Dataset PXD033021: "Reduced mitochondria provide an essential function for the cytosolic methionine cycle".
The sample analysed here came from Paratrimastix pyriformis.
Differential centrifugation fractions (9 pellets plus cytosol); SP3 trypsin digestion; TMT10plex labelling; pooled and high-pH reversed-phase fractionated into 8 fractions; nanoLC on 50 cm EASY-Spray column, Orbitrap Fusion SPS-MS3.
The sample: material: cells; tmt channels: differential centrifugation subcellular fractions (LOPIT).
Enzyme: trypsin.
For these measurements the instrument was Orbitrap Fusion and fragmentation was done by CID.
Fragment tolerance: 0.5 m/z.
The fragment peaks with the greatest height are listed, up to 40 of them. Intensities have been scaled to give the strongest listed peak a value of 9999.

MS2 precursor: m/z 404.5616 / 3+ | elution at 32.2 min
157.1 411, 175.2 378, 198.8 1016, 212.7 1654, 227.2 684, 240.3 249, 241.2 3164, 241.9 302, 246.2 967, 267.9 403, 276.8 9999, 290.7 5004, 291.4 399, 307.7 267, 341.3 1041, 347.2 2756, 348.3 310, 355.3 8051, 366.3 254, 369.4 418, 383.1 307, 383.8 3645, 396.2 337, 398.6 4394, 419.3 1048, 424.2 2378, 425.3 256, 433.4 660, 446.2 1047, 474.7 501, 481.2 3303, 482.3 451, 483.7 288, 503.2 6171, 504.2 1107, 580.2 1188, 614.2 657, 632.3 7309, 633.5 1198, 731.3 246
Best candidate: [TMT6plex]-GHGVQ[Deamidated]GVTAR [high, 99%]
Chemical formula: C48[13C]4H87N16[15N]O16; Calculated mass: 1210.6621 Da; Precursor error: +0.7 ppm; Matched intensity: 77%; Cleavages seen: 8 of 9; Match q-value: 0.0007; Source protein: 60S ribosomal protein L3 (PAPYR_9099, A0ABQ8UBZ4); Protein positions: 218-227; Measured neutral mass: 1210.663 Da
Matched peaks:
175.2  y1
246.2  y2
347.2  y3
446.2  y4
503.2  y5
632.3  y6
731.3  y7
366.3  y7(2+)
424.2  b2
212.7  b2(2+)
481.2  b3
241.2  b3(2+)
580.2  b4
290.7  b4(2+)
355.3  b5(2+)
383.8  b6(2+)
433.4  b7(2+)
483.7  b8(2+)
157.1  y1-H2O
307.7  y6-H2O(2+)
474.7  b8-H2O(2+)
396.2  a2
398.6  precursor-H2O(3+)
425.3  b2 M+1
482.3  b3 M+1
504.2  y5 M+1
633.5  y6 M+1